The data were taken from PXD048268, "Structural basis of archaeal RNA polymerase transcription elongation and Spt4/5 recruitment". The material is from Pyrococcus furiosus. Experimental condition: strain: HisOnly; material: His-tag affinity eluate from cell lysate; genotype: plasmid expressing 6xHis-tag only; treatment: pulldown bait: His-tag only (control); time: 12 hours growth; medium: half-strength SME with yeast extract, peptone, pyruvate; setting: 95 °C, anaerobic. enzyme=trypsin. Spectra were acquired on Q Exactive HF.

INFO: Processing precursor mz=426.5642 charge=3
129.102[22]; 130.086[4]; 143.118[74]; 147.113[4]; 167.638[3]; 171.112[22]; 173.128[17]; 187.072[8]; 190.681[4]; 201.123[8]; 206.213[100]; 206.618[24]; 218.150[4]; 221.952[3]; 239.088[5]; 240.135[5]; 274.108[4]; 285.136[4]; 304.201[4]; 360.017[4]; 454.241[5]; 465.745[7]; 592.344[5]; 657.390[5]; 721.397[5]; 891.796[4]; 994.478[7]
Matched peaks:
129.102 y1-18
130.086 y1-17
143.118 a2
147.113 y1
171.112 b2
201.123 y2-17
218.150 y2
592.344 y5
657.390 y6-64
721.397 y6
994.478 y9
Putative peptide: AVLSGEEM(+15.99)VKAK
Conf.: confident, 99%
PTMs: oxidation on M8
Cleavages seen: 6 of 11
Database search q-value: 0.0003
Observed mass: 1276.671 Da